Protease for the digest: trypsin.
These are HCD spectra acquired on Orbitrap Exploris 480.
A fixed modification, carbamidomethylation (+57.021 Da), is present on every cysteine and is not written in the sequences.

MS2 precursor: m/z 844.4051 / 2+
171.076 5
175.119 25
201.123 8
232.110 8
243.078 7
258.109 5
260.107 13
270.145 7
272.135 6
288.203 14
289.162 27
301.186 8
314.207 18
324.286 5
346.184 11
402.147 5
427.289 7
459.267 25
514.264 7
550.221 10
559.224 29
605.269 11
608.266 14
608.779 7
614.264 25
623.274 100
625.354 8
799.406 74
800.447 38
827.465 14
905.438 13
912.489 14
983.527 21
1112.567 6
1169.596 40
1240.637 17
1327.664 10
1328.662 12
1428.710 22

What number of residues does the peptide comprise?
Length: 16 residues.

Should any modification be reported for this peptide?
The answer is no.

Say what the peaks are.
y1 (175.119), y2 (289.162), y3 (346.184), y4 (459.267), y7 (799.406), y8 (912.489), y9 (983.527), y10 (1112.567), y11 (1169.596), y12 (1240.637), y13 (1327.664), y14 (1428.710), b2 (260.107), y2-NH3 (272.135), a2 (232.110), internal AGE (258.109), y13+i (1328.662)

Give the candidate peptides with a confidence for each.
VCTSAGEALPQDIGNR
Estimated confidence: confident
Runners-up: nothing close

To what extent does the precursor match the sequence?
m/z (calc) = 844.4070; error = -2.3 ppm.

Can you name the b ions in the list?
b2.

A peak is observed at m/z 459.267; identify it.
m/z 459.267: y4, the last 4 residues (IGNR), charge 1+.